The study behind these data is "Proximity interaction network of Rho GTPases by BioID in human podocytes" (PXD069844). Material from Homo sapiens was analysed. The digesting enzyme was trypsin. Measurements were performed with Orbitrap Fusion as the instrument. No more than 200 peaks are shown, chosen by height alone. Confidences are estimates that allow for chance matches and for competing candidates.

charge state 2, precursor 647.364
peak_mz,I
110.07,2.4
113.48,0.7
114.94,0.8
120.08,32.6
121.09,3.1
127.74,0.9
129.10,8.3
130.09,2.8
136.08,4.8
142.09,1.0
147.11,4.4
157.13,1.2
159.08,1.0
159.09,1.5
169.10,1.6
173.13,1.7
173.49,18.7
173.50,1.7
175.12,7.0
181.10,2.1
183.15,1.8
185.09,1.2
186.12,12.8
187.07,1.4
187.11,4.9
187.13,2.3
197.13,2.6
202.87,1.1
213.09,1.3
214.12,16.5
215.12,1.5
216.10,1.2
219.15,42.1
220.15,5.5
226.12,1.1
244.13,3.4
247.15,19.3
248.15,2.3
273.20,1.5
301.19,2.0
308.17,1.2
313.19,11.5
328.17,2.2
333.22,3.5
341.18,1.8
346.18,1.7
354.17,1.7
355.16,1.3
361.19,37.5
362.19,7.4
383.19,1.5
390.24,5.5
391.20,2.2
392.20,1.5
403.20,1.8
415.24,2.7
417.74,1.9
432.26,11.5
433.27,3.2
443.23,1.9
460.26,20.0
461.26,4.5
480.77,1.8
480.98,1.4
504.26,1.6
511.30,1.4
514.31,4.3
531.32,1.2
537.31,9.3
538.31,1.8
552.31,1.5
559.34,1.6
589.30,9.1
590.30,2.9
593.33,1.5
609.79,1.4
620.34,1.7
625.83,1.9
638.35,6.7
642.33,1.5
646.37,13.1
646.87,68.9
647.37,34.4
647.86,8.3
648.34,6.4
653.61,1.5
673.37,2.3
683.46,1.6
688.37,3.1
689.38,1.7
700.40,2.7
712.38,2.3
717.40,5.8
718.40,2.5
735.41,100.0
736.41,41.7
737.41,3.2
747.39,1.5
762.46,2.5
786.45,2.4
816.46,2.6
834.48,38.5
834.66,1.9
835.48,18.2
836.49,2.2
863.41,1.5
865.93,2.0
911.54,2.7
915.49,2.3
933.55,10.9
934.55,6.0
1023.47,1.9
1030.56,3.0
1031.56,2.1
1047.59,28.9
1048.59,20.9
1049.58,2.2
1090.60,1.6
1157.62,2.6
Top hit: FVNVVPTFGK[Carboxymethyl]K (75%)
Observed mass: 1292.713 Da
Fragment annotation: 120.08 = immonium F, 121.09 = immonium F iso1, 129.10 = y1-H2O, 130.09 = y1-NH3, 147.11 = y1, 186.12 = int VN-CO, 187.13 = int VN-CO iso1, 197.13 = int VP, 214.12 = int VN, 215.12 = int VN iso1, 219.15 = a2, 220.15 = a2 iso1, 244.13 = int GK[Carboxymethyl], 247.15 = b2, 248.15 = b2 iso1, 313.19 = int VNV, 328.17 = int PTF-H2O, 333.22 = y2, 346.18 = int PTF, 361.19 = b3, 362.19 = b3 iso1, 390.24 = y3, 391.20 = int FGK[Carboxymethyl], 403.20 = int PTFG, 417.74 = y7²⁺, 432.26 = a4, 433.27 = a4 iso1, 443.23 = b4-NH3, 460.26 = b4, 461.26 = b4 iso1, 537.31 = y4, 538.31 = y4 iso1, 589.30 = int PTFGK[Carboxymethyl], 590.30 = int PTFGK[Carboxymethyl] iso1, 638.35 = y5, 647.37 = parent²⁺, 647.86 = parent²⁺ iso1, 717.40 = y6-H2O, 718.40 = y6-H2O iso1, 735.41 = y6, 736.41 = y6 iso1, 737.41 = y6 iso2, 816.46 = y7-H2O, 834.48 = y7, 835.48 = y7 iso1, 933.55 = y8, 934.55 = y8 iso1, 1030.56 = y9-NH3, 1031.56 = y9-NH3 iso1, 1047.59 = y9, 1048.59 = y9 iso1